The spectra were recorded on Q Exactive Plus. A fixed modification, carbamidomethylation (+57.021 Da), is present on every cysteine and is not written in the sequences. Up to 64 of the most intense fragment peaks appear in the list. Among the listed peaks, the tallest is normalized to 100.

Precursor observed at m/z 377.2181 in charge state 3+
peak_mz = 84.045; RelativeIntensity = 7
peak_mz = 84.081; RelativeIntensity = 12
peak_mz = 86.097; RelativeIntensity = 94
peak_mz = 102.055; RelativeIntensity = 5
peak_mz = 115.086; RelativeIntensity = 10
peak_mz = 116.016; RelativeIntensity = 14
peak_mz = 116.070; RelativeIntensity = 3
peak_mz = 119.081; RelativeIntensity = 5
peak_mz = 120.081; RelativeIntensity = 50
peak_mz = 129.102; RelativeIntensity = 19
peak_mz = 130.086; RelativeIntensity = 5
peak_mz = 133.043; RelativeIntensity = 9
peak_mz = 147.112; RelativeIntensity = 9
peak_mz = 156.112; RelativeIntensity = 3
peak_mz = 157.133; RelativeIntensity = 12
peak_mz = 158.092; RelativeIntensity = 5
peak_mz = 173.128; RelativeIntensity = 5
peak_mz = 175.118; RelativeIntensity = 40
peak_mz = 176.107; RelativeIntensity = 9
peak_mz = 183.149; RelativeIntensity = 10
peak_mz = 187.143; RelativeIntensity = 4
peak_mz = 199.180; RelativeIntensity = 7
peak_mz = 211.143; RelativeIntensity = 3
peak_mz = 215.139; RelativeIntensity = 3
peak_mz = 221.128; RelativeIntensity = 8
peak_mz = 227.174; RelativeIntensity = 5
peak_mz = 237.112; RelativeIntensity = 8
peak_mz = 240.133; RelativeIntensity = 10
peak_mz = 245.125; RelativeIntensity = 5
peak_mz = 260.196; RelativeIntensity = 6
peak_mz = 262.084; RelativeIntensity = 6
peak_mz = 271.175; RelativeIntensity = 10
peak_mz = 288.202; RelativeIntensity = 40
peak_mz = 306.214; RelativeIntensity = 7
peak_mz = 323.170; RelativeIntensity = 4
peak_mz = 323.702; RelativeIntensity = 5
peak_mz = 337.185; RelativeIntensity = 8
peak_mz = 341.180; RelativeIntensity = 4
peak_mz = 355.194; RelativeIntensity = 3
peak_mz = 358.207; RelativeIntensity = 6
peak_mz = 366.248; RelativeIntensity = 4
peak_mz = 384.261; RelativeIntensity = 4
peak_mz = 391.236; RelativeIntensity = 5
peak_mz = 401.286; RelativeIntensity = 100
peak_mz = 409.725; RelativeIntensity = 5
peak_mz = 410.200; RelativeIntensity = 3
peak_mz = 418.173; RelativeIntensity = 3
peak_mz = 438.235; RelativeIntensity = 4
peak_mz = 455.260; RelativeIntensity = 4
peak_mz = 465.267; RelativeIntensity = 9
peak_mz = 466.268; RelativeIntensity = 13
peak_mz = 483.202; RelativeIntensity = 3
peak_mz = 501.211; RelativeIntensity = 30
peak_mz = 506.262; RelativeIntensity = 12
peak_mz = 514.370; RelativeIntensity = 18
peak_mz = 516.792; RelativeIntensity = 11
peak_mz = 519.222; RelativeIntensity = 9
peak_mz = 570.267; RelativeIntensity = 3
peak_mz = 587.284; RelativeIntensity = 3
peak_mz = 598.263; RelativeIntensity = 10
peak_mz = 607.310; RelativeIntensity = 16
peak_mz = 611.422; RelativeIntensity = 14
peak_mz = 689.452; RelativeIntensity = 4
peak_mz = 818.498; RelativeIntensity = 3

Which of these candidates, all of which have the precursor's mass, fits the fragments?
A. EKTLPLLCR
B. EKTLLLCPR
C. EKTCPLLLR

C, which is EKTCPLLLR. The b and y ions that match come to 1 for A, 1 for B and 7 for C.

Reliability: very strong, 99%
Fragment assignments:
84.05	imm. E-H2O
84.08	imm. K-NH3
86.10	imm. L/I
102.06	a_1
133.04	imm. C(cam)
158.09	y_1-NH3
175.12	y_1
183.15	int. PL-CO
199.18	int. LL-CO
211.14	int. PL
227.17	int. LL
240.13	b_2-H2O
262.08	int. TC
271.18	y_2-NH3
288.20	y_2
306.21	y_5^2+
341.18	b_3-H2O
384.26	y_3-NH3
401.29	y_3
501.21	b_4-H2O
514.37	y_4
519.22	b_4
598.26	b_5-H2O
611.42	y_5